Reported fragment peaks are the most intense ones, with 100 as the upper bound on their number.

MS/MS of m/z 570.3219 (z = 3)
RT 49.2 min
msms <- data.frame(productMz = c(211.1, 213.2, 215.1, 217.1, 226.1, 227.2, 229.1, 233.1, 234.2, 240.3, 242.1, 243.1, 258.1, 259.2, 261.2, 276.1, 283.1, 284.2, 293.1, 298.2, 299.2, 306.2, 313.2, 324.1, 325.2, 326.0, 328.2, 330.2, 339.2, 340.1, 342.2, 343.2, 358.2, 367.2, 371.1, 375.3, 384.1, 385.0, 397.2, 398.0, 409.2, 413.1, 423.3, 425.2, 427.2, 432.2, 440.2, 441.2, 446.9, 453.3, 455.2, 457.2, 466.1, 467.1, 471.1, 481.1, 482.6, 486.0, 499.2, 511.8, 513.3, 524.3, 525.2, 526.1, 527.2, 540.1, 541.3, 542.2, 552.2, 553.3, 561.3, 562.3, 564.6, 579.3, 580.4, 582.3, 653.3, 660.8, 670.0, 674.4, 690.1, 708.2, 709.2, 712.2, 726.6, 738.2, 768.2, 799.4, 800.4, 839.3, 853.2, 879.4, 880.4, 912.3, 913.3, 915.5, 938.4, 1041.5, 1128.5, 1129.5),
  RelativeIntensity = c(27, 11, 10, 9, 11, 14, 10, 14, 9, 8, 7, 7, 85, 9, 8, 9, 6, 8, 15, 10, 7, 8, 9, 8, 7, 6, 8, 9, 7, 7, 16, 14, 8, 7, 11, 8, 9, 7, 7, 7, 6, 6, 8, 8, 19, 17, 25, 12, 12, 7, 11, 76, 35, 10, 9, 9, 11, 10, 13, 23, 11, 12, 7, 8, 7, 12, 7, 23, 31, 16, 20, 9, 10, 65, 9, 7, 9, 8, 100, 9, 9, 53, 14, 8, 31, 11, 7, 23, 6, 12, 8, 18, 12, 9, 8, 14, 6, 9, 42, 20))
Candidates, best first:
  SGIIPISELSSLHVEK (prob. 0.99)
PTMs: none; Molecular formula: C76H129N19O25; Bond coverage: 9 of 15; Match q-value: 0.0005; Peptide ends: one end was not made by the enzyme; Order taken from the database: S1-I3, P5-I6, S11-H13, E15-K16
Interpreted peaks:
mz,ion
258.1,b3
276.1,y2
358.2,y3-NH3
371.1,b4
375.3,y3
446.9,b9-H2O++ or y12+++
457.2,y8++
499.2,b10++
670.0,y12++
712.2,y6
726.6,y13++
799.4,y7
800.4,y7 isotope
912.3,y8
1041.5,y9
1128.5,y10
1129.5,y10 isotope

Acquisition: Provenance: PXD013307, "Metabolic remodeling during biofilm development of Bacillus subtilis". The sample material stems from Bacillus subtilis subsp. subtilis NCIB 3610 = ATCC 6051 = DSM 10. The sample: strain: NCIB 3610; material: pellicle biofilm cells; time: 32 h. Cleavage enzyme: trypsin. Fragmentation | HCD. Fragment masses are of low resolution, good to about 0.5 m/z.